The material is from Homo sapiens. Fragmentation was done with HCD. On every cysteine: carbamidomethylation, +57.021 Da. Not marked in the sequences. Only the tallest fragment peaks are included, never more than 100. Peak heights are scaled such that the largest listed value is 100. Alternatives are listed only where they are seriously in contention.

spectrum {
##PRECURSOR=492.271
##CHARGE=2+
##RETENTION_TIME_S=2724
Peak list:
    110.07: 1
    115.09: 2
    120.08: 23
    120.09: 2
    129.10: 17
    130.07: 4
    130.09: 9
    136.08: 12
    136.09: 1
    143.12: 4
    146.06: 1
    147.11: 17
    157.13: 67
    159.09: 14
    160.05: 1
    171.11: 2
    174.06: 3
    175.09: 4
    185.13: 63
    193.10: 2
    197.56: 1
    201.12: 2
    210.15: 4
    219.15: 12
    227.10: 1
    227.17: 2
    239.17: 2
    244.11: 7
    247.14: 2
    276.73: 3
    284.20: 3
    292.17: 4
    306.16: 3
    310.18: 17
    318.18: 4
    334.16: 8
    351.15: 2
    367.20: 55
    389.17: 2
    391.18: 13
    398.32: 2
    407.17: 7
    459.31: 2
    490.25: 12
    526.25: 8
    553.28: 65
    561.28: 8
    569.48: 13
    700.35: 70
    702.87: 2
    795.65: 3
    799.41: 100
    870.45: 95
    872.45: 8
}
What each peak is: y6 799.41 | y7 870.45 | y5 700.35 | a2 157.13 | y4 553.28 | b2 185.13 | y3 367.20 | imm F 120.08 | y1 147.11 | y1-H2O 129.10 | y2 310.18 | imm W 159.09 | internal-FWG 391.18 | imm Y 136.08 | internal-VFWG 490.25 | internal-VF-CO 219.15 | y1-NH3 130.09 | internal-FW 334.16 | internal-WG 244.11 | internal-WGY 407.17 | internal-AV-CO 143.12 | y2-H2O 292.17 | internal-AVF 318.18 | internal-FW-CO 306.16 | b3 284.20 | internal-VF 247.14 | internal-AV 171.11
What it could be:
1) IAVFWGYK | 99%
Formula: C51H70N10O10
Calculated monoisotopic mass: 982.5276 Da
From protein: NAD-capped RNA hydrolase NUDT12 (NUDT12, Q9BQG2)
Location: 85-92
Protein's organism: Homo sapiens
Precursor neutral mass: 982.527 Da
Order not shown by the fragments: none